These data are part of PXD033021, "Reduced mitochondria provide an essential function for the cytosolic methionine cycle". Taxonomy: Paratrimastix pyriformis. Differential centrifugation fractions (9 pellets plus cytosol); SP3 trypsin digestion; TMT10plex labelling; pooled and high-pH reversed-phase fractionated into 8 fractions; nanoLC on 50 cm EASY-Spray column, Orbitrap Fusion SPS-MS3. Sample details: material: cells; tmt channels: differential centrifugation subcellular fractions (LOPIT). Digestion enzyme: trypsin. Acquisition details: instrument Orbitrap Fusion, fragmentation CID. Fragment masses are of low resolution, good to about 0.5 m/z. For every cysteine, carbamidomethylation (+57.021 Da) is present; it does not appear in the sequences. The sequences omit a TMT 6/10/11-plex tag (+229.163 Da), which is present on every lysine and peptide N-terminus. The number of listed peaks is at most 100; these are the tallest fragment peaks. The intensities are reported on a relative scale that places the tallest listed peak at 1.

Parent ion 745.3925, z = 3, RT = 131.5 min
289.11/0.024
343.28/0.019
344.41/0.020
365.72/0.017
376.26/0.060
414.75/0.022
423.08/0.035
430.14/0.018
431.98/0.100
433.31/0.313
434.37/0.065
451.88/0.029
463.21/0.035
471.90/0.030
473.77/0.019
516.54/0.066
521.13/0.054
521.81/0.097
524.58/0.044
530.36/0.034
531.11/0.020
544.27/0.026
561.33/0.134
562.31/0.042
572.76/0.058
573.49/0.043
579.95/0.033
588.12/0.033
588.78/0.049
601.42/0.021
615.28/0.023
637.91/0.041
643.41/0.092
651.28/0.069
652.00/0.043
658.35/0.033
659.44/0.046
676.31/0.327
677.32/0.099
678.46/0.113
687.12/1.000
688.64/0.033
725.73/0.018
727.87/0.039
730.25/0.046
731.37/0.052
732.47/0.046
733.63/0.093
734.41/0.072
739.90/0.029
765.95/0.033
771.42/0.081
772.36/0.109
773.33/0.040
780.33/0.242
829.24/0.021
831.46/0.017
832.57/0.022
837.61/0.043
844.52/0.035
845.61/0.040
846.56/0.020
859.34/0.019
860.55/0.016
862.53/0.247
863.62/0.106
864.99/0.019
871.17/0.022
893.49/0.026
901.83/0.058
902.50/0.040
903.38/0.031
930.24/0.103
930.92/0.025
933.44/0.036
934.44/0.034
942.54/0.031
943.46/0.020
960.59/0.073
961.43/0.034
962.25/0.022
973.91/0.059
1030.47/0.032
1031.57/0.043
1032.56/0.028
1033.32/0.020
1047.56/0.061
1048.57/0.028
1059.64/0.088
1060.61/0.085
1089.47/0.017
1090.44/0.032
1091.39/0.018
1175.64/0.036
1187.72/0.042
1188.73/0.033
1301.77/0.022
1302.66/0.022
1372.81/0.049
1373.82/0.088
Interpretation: NWLESTVQNAWDQGK [99%]
PTMs: only the fixed ones
Calculated monoisotopic mass: 2233.1533 Da
Precursor mass error: +1.0 ppm
Backbone bonds with an ion: 11 of 14
From protein: Man1/Src1-like C-terminal domain-containing protein (PAPYR_8339, A0ABQ8UGJ0)
Organism: Paratrimastix pyriformis
Annotation: y1 at 376.26, y2 at 433.31, y3 at 561.33, y4 at 676.31, y5 at 862.53, y5^2 at 431.98, y6 at 933.44, y7 at 1047.56, y8 at 1175.64, y9^2 at 637.91, b3 at 643.41, b4 at 772.36, b6 at 960.59, b7 at 1059.64, b8 at 1187.72, b9 at 1301.77, b10 at 1372.81, b10^2 at 687.12, b11^2 at 780.33, b14^2 at 930.24, y4-H2O at 658.35, b6-H2O at 942.54, y2 13C at 434.37, y3 13C at 562.31, y4 13C at 677.32, b4 13C at 773.33, y5 13C at 863.62, b6-H2O 13C at 943.46, b6 13C at 961.43, y7 13C at 1048.57, b8 13C at 1188.73, b9 13C at 1302.66